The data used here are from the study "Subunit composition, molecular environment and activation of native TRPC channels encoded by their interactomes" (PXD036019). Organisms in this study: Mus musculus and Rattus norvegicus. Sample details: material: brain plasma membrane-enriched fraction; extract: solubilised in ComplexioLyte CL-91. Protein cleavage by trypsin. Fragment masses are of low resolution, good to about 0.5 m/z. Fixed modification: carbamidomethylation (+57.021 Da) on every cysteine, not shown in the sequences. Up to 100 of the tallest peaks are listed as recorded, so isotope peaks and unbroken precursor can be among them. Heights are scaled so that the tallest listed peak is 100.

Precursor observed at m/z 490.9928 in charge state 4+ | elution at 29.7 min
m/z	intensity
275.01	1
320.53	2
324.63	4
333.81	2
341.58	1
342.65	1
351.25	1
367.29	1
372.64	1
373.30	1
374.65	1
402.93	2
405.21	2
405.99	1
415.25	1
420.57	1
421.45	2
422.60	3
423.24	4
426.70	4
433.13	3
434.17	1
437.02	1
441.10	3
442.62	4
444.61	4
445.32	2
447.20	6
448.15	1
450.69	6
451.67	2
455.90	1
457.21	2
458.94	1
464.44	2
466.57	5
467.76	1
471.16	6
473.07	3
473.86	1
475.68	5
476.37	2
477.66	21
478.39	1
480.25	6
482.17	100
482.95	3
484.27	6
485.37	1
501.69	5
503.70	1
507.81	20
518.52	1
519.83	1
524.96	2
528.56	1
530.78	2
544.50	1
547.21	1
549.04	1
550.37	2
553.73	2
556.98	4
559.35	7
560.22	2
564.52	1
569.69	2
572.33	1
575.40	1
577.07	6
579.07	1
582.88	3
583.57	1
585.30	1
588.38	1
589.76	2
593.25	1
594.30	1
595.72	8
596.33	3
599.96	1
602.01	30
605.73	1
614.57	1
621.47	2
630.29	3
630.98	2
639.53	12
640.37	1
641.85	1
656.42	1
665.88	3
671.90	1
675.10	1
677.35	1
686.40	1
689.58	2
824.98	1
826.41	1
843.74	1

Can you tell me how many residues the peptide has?
Peptide length = 21 residues.

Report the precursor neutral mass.
Result 1959.942 Da; calc: (m/z − 1.00728) × 4.

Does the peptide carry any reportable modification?
No, nothing to report.

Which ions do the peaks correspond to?
530.78 → y10^2+
559.35 → y11^2+
639.53 → y12^2+
507.81 → y15^3+
602.01 → y19^3+
441.10 → b6

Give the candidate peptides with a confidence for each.
GTGPGAATACGTASSARPDKK
Certainty: 99%

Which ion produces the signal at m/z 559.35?
m/z 559.35 is assigned as y11^2+, that is, the last 11 residues (GTASSARPDKK), charge 2+.

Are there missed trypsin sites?
After K20; 1 in total.

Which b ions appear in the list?
b6.

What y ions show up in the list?
y10, y11, y12, y15 and y19.